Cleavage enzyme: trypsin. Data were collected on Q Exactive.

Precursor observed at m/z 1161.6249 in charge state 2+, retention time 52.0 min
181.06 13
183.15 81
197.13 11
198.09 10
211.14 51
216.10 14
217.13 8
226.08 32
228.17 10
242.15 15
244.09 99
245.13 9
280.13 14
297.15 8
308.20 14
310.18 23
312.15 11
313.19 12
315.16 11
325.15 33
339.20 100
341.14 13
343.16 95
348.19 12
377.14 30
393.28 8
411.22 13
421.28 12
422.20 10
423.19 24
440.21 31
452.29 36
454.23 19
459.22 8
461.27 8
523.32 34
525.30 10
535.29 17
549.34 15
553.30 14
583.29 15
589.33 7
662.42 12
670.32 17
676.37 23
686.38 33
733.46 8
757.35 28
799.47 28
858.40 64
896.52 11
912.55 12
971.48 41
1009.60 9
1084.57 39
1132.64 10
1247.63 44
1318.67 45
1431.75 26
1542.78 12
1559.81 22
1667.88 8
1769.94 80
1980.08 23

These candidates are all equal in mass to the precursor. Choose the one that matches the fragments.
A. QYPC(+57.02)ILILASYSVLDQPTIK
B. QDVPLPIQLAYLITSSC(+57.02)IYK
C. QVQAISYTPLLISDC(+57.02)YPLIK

Final answer: B, QDVPLPIQLAYLITSSC(+57.02)IYK.

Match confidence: 99%
Ion assignments:
| m/z | ion |
|---|---|
| 183.15 | PL-28 internal |
| 197.13 | VP internal |
| 211.14 | PL internal |
| 216.10 | a2 |
| 226.08 | b2-18 |
| 242.15 | IQ internal |
| 244.09 | b2 |
| 308.20 | PLP internal |
| 310.18 | y2 |
| 312.15 | DVP internal |
| 313.19 | QLA internal |
| 315.16 | a3 |
| 325.15 | b3-18 |
| 339.20 | PIQ internal |
| 343.16 | b3 |
| 348.19 | LAY internal |
| 421.28 | PLPI internal |
| 422.20 | b4-18 |
| 423.19 | b4-17 |
| 440.21 | b4 |
| 452.29 | LPIQ internal |
| 461.27 | LAYL internal |
| 523.32 | PIQLA internal |
| 525.30 | a5 |
| 535.29 | b5-18 |
| 549.34 | PLPIQ internal |
| 553.30 | b5 |
| 583.29 | y4 |
| 662.42 | PLPIQL internal |
| 670.32 | y5 |
| 686.38 | PIQLAY internal |
| 757.35 | y6 |
| 858.40 | y7 |
| 971.48 | y8 |
| 1084.57 | y9 |
| 1247.63 | y10 |
| 1318.67 | y11 |
| 1431.75 | y12 |
| 1542.78 | y13-17 |
| 1559.81 | y13 |
| 1769.94 | y15 |
| 1980.08 | y17 |